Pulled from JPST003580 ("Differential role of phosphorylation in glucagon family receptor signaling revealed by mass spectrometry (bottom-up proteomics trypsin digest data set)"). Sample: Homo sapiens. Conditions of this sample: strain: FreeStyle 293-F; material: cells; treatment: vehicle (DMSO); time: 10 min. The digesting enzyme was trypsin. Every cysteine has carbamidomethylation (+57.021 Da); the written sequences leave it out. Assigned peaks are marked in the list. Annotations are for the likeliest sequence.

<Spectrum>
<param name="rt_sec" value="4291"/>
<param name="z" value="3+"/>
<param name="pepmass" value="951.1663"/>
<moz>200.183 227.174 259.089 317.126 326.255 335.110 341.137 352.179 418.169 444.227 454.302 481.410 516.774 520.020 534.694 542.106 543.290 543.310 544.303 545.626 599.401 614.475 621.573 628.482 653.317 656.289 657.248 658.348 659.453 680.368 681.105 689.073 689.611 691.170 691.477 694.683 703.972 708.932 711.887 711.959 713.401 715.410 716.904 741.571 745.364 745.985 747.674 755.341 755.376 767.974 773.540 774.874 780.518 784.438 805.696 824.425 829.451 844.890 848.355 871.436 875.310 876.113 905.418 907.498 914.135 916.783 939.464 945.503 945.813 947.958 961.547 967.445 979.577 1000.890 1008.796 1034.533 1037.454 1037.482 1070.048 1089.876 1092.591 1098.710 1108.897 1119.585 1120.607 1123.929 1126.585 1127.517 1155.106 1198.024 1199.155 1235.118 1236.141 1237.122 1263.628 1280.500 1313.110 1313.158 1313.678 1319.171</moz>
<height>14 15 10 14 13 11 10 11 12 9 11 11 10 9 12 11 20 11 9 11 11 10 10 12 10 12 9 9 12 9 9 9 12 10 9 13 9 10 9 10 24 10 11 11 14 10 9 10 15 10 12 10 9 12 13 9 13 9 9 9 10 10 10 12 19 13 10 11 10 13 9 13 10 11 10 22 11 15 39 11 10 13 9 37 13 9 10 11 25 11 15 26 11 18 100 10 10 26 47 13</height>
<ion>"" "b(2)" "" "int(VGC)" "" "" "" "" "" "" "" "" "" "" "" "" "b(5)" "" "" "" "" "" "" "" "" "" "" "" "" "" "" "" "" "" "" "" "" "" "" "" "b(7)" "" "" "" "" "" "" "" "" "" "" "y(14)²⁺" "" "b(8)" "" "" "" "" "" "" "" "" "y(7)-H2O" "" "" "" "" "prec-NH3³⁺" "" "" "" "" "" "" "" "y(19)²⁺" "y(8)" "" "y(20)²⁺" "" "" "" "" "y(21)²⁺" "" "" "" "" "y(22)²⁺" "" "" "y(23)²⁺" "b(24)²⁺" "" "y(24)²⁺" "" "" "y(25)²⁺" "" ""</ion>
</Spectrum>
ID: LLVGCAVAVLAVHGAGNLVNTYYDFSK
Certainty: probable, 90%
Calculated mass: 2850.4738 Da | Precursor error: +1.1 ppm | Explained intensity: 30% | Backbone bonds with an ion: 10 of 26 | Observed mass: 2850.477 Da | Residues whose order the peaks leave open: V9-H13, G14-V19, N20-D24, F25-K27